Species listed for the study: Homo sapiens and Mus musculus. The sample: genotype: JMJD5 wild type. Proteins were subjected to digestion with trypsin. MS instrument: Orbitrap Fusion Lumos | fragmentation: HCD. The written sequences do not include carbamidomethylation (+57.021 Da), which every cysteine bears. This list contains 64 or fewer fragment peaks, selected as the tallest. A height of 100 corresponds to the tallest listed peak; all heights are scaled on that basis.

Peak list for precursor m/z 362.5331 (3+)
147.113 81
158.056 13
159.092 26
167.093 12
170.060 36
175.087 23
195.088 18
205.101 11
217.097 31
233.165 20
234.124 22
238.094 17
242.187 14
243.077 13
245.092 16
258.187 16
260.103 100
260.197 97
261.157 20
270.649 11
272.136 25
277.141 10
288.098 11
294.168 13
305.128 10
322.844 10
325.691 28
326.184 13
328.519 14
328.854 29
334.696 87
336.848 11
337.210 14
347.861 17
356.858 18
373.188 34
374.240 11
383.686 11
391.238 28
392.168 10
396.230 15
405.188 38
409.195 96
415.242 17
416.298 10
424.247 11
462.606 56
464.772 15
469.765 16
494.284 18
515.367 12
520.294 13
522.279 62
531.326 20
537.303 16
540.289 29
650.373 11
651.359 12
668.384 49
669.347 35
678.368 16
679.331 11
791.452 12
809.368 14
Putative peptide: [+43.0058]-NFLHRDIK (0.75); else [+43.0058]-NFIHRDIK (0.10)
Ion assignments for the first candidate:
147.113 81 y1
158.056 13 b1
159.092 26 n/a
167.093 12 n/a
170.060 36 n/a
175.087 23 n/a
195.088 18 n/a
205.101 11 n/a
217.097 31 n/a
233.165 20 n/a
234.124 22 n/a
238.094 17 n/a
242.187 14 y2-H2O
243.077 13 n/a
245.092 16 n/a
258.187 16 n/a
260.103 100 n/a
260.197 97 y2
261.157 20 n/a
270.649 11 n/a
272.136 25 n/a
277.141 10 n/a
288.098 11 b2-NH3
294.168 13 n/a
305.128 10 b2
322.844 10 n/a
325.691 28 y5-H2O^2
326.184 13 y5-NH3^2
328.519 14 n/a
328.854 29 n/a
334.696 87 y5^2
336.848 11 n/a
337.210 14 n/a
347.861 17 n/a
356.858 18 precursor-NH3^3
373.188 34 n/a
374.240 11 n/a
383.686 11 n/a
391.238 28 y6^2
392.168 10 n/a
396.230 15 n/a
405.188 38 b6-NH3^2
409.195 96 int. HRD
415.242 17 n/a
416.298 10 n/a
424.247 11 n/a
462.606 56 n/a
464.772 15 y7^2
469.765 16 n/a
494.284 18 n/a
515.367 12 n/a
520.294 13 n/a
522.279 62 int. LHRD
531.326 20 y4
537.303 16 n/a
540.289 29 n/a
650.373 11 y5-H2O
651.359 12 y5-NH3
668.384 49 y5
669.347 35 n/a
678.368 16 n/a
679.331 11 n/a
791.452 12 n/a
809.368 14 b6-NH3